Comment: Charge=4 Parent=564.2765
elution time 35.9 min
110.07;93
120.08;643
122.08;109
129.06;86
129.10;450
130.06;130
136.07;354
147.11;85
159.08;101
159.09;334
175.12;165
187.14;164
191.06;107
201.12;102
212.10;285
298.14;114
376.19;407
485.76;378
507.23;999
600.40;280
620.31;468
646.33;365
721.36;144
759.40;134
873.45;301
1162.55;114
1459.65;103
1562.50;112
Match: EQIHFHIDAAWGGATLMSNR (confidence 0.90)
PTMs: none; Elemental formula: C99H148N30O29S; Calculated monoisotopic mass: 2253.0749 Da; Mass error: +0.9 ppm; Backbone bonds with an ion: 6 of 19; Protein's organism: Vibrio cholerae; Observed mass: 2253.077 Da; Residues whose order the peaks leave open: E1-A10, W11-A14, S18-N19
Fragment annotation: 175.12 (y1) | 376.19 (y3) | 507.23 (y4) | 620.31 (y5) | 721.36 (y6) | 1162.55 (b10) | 129.06 (int(GA)) | 110.07 (immonium H) | 120.08 (immonium F) | 159.09 (immonium W)

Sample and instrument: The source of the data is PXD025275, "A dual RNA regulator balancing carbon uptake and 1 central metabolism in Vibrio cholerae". The sample is from Vibrio cholerae O1 biovar El Tor str. N16961. Sample details: material: cell lysate immunoprecipitate; genotype: wild type with empty vector control; treatment: anti-FLAG pull-down; medium: LB; time: mid-log phase. Enzyme: trypsin. For these measurements the instrument was Q Exactive Plus and fragmentation was done by HCD.